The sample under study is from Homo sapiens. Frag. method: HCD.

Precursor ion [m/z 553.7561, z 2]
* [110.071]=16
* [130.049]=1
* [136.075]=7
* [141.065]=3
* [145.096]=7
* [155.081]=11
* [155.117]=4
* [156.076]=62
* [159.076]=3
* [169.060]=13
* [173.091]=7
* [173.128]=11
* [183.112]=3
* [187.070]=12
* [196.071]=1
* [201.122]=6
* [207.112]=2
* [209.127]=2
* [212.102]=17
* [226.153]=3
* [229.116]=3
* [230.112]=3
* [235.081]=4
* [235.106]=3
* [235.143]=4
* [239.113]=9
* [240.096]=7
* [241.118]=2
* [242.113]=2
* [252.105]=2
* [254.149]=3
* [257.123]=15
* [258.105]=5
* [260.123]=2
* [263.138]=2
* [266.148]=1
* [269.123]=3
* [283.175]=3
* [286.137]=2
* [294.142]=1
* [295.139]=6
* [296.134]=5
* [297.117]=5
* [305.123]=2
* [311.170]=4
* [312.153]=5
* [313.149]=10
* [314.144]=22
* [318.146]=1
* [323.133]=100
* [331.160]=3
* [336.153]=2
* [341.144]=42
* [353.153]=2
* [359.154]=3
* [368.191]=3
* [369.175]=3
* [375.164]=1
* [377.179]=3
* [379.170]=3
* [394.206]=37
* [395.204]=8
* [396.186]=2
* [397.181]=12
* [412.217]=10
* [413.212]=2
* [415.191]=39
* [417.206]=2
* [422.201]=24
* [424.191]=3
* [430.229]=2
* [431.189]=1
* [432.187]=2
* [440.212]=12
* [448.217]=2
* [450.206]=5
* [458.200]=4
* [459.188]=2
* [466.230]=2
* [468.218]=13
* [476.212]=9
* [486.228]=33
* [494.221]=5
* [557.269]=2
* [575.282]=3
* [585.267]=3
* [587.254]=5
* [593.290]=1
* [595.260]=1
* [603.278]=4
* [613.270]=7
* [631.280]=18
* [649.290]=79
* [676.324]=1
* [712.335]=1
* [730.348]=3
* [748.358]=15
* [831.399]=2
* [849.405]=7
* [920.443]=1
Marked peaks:
156.076	y1 +H
257.123	y2 +T
314.144	y3 +G
415.191	y4 +T
486.228	y5 +A
649.290	y6 +Y
748.358	y7 +V
849.405	y8 +T
920.443	y9 +A
187.070	b2 +EG
258.105	b3 +A
359.154	b4 +T
239.113	y2-18
296.134	y3-18
397.181	y4-18
468.218	y5-18
631.280	y6-18
730.348	y7-18
831.399	y8-18
169.060	b2-18
240.096	b3-18
341.144	b4-18
440.212	b5-18
603.278	b6-18
159.076	a2
230.112	a3
331.160	a4
145.096	internal-AT-28
155.081	internal-AT-18
173.091	internal-AT
173.128	internal-TV-28
183.112	internal-TV-18
201.122	internal-TV
207.112	internal-YA-28
235.106	internal-YA
235.143	internal-VY-28
242.113	internal-TGT-18
260.123	internal-TGT
263.138	internal-VY
336.153	internal-YAT
110.071	H immonium
136.075	Y immonium
Ranking:
  EGATVYATGTH (near certain, 99%)
PTMs: none
Theoretical neutral mass: 1105.5040 Da
Cleavages seen: 9 of 10
Precursor neutral mass: 1105.498 Da